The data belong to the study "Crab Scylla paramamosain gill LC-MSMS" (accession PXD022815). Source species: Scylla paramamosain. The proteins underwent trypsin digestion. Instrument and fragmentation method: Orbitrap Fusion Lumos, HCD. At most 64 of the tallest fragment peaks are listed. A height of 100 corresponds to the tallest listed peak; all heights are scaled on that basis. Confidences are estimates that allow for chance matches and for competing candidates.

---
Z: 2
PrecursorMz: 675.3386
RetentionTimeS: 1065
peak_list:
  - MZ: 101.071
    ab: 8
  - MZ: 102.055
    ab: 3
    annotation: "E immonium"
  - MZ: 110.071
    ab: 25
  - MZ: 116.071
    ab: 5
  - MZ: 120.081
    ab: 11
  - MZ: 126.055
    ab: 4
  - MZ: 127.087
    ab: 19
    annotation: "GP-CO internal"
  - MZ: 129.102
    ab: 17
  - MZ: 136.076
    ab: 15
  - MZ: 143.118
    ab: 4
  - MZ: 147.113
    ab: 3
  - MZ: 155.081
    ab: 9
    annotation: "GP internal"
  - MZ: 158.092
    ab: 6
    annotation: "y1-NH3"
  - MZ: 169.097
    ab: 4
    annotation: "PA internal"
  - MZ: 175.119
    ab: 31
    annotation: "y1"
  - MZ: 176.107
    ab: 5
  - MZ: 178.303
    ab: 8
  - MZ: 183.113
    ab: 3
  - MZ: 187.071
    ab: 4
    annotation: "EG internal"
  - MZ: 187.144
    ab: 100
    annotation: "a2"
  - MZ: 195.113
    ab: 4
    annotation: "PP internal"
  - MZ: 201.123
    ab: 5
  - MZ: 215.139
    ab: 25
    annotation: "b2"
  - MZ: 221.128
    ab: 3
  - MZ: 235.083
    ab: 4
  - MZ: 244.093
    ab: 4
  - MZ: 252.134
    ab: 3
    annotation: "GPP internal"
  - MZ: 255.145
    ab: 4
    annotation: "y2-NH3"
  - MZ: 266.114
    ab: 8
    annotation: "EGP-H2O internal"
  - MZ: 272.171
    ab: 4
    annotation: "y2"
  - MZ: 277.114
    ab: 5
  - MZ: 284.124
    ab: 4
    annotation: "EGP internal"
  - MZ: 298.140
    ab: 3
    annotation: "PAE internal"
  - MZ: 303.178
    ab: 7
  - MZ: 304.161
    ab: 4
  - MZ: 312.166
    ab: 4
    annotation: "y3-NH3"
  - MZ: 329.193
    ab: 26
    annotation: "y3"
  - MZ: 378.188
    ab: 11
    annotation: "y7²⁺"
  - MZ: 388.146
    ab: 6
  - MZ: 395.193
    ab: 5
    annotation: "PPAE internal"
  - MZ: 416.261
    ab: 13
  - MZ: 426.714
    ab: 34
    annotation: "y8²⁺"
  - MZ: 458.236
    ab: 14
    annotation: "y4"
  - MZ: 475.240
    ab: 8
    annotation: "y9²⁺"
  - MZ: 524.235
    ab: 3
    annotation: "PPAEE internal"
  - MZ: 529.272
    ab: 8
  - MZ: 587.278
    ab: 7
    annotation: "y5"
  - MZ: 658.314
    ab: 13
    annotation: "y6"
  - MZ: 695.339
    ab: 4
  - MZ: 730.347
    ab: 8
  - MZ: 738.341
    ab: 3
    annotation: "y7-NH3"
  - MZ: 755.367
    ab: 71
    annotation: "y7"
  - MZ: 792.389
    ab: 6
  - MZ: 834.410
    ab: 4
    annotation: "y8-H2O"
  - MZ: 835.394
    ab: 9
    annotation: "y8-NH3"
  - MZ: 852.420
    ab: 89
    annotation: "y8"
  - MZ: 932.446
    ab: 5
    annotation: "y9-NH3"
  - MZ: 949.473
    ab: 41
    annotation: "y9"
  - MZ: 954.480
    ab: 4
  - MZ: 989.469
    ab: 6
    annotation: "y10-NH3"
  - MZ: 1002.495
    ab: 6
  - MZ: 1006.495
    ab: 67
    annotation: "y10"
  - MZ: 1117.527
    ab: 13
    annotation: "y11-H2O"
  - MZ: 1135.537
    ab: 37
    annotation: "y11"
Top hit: TLEGPPPAEEGPR
Confidence: confident
Mods: none; Theoretical neutral mass: 1348.6623 Da; Precursor error: +0.3 ppm; Cleavages seen: 11 of 12; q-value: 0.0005; Species: Scylla paramamosain; Termini: one end was not made by the enzyme; Stretches of unproven order: T1-L2